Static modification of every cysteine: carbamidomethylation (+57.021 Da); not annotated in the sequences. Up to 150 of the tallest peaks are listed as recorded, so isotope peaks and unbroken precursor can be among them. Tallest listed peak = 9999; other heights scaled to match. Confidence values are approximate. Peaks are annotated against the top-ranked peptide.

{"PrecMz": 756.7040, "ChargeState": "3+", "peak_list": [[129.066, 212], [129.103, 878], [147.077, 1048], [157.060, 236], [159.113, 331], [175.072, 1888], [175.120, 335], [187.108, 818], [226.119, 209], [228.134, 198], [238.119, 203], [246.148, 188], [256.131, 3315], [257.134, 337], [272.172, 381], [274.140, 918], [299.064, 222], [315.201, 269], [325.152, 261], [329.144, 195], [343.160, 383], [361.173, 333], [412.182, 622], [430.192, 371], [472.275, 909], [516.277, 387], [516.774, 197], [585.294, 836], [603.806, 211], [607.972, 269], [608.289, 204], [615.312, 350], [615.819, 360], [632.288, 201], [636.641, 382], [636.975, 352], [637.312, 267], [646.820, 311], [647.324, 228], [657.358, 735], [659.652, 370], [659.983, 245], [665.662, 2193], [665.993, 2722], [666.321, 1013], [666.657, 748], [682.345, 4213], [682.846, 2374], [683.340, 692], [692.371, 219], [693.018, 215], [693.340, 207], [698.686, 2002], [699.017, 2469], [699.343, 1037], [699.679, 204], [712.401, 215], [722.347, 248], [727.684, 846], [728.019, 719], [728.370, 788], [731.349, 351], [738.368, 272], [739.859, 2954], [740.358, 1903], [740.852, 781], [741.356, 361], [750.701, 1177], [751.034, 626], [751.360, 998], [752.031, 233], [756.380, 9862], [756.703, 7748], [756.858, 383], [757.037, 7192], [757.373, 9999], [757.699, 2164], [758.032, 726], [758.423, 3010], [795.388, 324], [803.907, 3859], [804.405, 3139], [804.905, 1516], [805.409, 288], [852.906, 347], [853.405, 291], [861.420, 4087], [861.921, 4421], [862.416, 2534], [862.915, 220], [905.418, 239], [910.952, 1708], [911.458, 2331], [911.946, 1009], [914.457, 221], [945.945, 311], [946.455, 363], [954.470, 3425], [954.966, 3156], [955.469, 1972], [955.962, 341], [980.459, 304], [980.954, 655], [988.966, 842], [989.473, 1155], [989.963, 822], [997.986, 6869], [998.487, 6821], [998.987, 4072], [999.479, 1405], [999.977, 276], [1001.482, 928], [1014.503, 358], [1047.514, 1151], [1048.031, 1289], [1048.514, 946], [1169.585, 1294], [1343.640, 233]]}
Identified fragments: 175.120: y1 +R, 272.172: y2 +P, 516.277: y8(2+), 646.820: y11(2+) +SSS, 682.345: y12(2+) +A, 739.859: y13(2+) +D, 803.907: y14(2+) +K, 861.420: y15(2+) +D, 910.952: y16(2+) +V, 954.470: y17(2+) +S, 997.986: y18(2+) +S, 665.662: y18(3+), 1047.514: y19(2+) +V, 698.686: y19(3+), 175.072: b2 +SS, 274.140: b3 +V, 361.173: b4 +S, 905.418: b9, 1014.503: y8-NH3, 731.349: y13-NH3(2+), 795.388: y14-NH3(2+), 852.906: y15-NH3(2+), 945.945: y17-NH3(2+), 988.966: y18-H2O(2+), 989.473: y18-NH3(2+), 157.060: b2-H2O, 256.131: b3-H2O, 343.160: b4-H2O, 430.192: b5-H2O, 147.077: a2, 246.148: a3, 750.701: precursor-H2O(3+), 756.703: precursor(3+), 159.113: SV-CO internal, 187.108: SV internal, 257.134: b3-H2O iso1, 516.774: y8(2+) iso1, 647.324: y11(2+) iso1, 665.993: y18(3+) iso1, 682.846: y12(2+) iso1, 699.017: y19(3+) iso1, 740.358: y13(2+) iso1, 751.034: precursor-H2O(3+) iso1, 757.037: precursor(3+) iso1, 757.373: precursor(3+) iso2, 804.405: y14(2+) iso1, 804.905: y14(2+) iso2, 805.409: y14(2+) iso3, 853.405: y15-NH3(2+) iso1, 861.921: y15(2+) iso1, 862.416: y15(2+) iso2, 862.915: y15(2+) iso3, 911.458: y16(2+) iso1, 946.455: y17-NH3(2+) iso1, 954.966: y17(2+) iso1, 955.469: y17(2+) iso2, 998.487: y18(2+) iso1, 998.987: y18(2+) iso2
Sequence: SSVSSVDKDASSSPSQYQRPR
Assignment confidence: 99%
Formula: C92H150N30O37
Explained intensity: 72%
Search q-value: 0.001
Observed mass: 2267.090 Da
Peptide ends: one end was not made by the enzyme
Order taken from the database: P14-R19

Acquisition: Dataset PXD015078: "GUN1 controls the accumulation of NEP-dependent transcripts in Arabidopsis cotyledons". The sample derives from Arabidopsis thaliana. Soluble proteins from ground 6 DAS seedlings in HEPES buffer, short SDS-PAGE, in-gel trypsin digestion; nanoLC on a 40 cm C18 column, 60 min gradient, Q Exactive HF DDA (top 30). Proteins were subjected to digestion with trypsin.